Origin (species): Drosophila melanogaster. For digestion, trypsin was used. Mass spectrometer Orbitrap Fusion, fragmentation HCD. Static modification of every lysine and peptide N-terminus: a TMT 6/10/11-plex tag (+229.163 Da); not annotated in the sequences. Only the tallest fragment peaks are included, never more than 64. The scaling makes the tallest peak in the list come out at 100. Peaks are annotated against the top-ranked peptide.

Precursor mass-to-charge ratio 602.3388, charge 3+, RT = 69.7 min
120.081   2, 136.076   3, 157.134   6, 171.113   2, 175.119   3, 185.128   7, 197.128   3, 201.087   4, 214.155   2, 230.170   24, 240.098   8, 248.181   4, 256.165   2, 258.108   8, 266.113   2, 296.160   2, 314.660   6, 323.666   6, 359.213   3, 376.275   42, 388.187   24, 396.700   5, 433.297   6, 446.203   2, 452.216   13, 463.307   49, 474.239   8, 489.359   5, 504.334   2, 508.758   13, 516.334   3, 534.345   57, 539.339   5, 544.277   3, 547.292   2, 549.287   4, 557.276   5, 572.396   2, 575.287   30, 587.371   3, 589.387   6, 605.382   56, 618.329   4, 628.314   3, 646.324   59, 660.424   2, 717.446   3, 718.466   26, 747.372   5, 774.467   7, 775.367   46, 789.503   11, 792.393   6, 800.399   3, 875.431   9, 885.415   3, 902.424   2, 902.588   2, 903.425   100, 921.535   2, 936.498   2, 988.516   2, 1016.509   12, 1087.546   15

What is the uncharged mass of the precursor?
Multiplying (m/z − 1.00728) by 3 gives a neutral mass of 1803.995 Da.

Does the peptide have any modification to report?
The answer is no.

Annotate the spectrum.
157.134 internal LA-CO | 185.128 internal LA | 201.087 internal AE | 230.170 tag ion | 240.098 internal EQ-H2O | 256.165 internal ALA | 258.108 internal EQ | 359.213 b1 | 376.275 y1 | 463.307 y2 | 474.239 b2 | 516.334 y3-H2O | 534.345 y3 | 547.292 a3 | 557.276 b3-H2O | 575.287 b3 | 587.371 y4-H2O | 605.382 y4 | 618.329 a4 | 628.314 b4-H2O | 646.324 b4 | 718.466 y5 | 747.372 a5 | 775.367 b5 | 789.503 y6 | 875.431 a6 | 885.415 b6-H2O | 902.588 y7 | 903.425 b6 | 988.516 a7 | 1016.509 b7 | 1087.546 b8

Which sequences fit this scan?
EDTAEQLALAASK
Est. probability: 99%

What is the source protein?
LD21924p (Dmel\CG9300, Q9VW10), residues 138 to 150.

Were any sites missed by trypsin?
Missed sites: 0.

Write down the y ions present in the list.
y1, y2, y3, y4, y5, y6 and y7.